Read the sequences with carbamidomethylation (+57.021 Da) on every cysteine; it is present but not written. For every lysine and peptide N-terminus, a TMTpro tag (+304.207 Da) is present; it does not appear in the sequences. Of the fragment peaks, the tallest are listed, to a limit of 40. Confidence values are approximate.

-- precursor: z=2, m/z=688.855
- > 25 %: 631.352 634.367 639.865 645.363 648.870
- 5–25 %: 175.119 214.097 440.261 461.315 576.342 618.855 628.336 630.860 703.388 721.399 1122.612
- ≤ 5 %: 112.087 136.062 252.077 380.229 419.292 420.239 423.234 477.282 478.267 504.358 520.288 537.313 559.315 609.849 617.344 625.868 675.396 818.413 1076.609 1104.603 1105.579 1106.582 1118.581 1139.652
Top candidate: RDS(ph)PPPPAR, probability 99%
Formula: C50[13C]7H95N16[15N]2O19P
Monoisotopic mass: 1375.6934 Da
Protein match: Serine/threonine-protein kinase PAK 4 (PAK4, O96013)
Taxon: Homo sapiens
Order not shown by the fragments: P6-A8
Matched peaks:
y(1): 175.119
y(4): 440.261
y(5): 537.313
y(6): 634.367
b(1): 461.315
b(2): 576.342
y(4)-NH3: 423.234
y(5)-NH3: 520.288
y(6)-NH3: 617.344
y(7)-H3PO4: 703.388
y(8)-H3PO4: 818.413
b(2)-NH3: 559.315
b(3)-H3PO4: 645.363
b(5)-H3PO4 2+: 420.239
b(8)-H3PO4: 1104.603
precursor-H3PO4 2+: 639.865
imm. R-NH3: 112.087

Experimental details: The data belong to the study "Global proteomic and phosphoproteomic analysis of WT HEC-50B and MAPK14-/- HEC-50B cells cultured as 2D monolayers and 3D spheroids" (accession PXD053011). In terms of species, the sample is from Homo sapiens. Experimental condition: strain: HEC-50B; material: cells; time: 12 days culture; extract: phosphopeptides (Fe-NTA enrichment); mixed conditions: wild type and MAPK14 knockout, 2D monolayer and 3D spheroid; fraction: 4. Protease for the digest: trypsin. Fragmentation by HCD; spectra measured on Orbitrap Exploris 480.